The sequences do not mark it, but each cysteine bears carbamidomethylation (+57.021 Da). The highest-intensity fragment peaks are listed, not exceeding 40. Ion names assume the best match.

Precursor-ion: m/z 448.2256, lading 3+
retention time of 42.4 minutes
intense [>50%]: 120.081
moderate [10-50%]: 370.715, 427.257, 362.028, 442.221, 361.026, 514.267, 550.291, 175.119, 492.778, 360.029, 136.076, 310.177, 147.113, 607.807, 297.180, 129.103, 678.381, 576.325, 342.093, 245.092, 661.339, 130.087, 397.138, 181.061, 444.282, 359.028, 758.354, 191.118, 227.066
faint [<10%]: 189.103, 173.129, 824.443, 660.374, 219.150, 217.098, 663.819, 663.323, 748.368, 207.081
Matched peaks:
120.081 imm. F
370.715 y5^2+
427.257 y6^2+
442.221 precursor-H2O^3+
550.291 y8^2+
175.119 y1
492.778 y7^2+
136.076 imm. Y
607.807 y9^2+
297.180 y4^2+
576.325 y4-NH3
342.093 b3-NH3
227.066 b2-NH3
Proposed sequence: QDDMLFYVRR (99%)
Mods: none; Elemental formula: C59H91N17O17S; Calculated monoisotopic mass: 1341.6500 Da; Explained intensity: 52%; Cleavages seen: 7 of 9; Source protein: Uncharacterized protein KIAA0930 (KIAA0930, Q6ICG6); Taxon: Homo sapiens; Order not fixed by the main ion series: Y7-R9

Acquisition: Sample: Homo sapiens. Proteolytic enzyme: trypsin. Fragmentation was carried out by HCD.